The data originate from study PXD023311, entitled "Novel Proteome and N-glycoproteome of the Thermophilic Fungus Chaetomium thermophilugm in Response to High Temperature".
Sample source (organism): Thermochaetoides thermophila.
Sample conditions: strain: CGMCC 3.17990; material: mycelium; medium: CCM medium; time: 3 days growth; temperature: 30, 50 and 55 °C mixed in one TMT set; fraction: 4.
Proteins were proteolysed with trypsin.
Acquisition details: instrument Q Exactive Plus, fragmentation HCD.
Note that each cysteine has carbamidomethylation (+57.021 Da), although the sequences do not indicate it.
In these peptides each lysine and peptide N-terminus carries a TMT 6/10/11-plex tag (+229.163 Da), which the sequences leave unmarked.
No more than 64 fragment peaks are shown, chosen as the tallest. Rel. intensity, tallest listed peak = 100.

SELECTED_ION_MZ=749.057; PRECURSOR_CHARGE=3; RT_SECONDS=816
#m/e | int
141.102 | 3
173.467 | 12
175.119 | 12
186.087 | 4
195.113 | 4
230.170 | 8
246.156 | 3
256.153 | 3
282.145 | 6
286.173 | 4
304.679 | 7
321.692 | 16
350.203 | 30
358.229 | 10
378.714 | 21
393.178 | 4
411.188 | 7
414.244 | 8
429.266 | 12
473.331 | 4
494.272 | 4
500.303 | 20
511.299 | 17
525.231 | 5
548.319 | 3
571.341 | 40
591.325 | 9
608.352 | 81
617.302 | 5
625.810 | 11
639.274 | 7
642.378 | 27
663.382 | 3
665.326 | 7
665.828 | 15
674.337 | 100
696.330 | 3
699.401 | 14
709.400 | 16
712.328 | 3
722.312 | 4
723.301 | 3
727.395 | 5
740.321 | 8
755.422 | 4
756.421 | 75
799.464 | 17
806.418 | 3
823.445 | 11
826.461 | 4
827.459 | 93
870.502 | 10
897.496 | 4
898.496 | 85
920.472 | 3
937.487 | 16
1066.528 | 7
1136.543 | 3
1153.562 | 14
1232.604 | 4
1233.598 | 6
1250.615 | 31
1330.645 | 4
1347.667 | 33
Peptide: QAAAAGGAAPPSENNTPPPAAR - confident
Modified residues: only the fixed ones; Chemical formula: C92[13C]4H154N29[15N]O32; Calculated monoisotopic mass: 2244.1450 Da; Explained intensity: 86%; Observed mass: 2244.149 Da; Order taken from the database: P19-A20
Peak annotations: {"y1": 175.12, "y2": 246.16, "y4": 414.24, "y5": 511.30, "y5^2": 256.15, "y6": 608.35, "y6^2": 304.68, "y7": 709.40, "y8": 823.45, "y9": 937.49, "y10": 1066.53, "y11": 1153.56, "y12": 1250.62, "y12^2": 625.81, "y13": 1347.67, "y13^2": 674.34, "b1": 358.23, "b2": 429.27, "b3": 500.30, "b4": 571.34, "b5": 642.38, "b6": 699.40, "b7": 756.42, "b8": 827.46, "b9": 898.50, "y5-NH3": 494.27, "y6-NH3": 591.33, "y8-NH3": 806.42, "y11-NH3": 1136.54, "y12-H2O": 1232.60, "y12-NH3": 1233.60, "y12-NH3^2": 617.30, "y13-NH3": 1330.65, "y13-H2O^2": 665.33, "y13-NH3^2": 665.83, "a8": 799.46, "a9": 870.50, "AGG internal": 186.09, "PP internal": 195.11, "PPS internal": 282.15, "PPSE internal": 411.19, "PPSEN internal": 525.23, "PPSENN internal": 639.27, "intact tag": 230.17}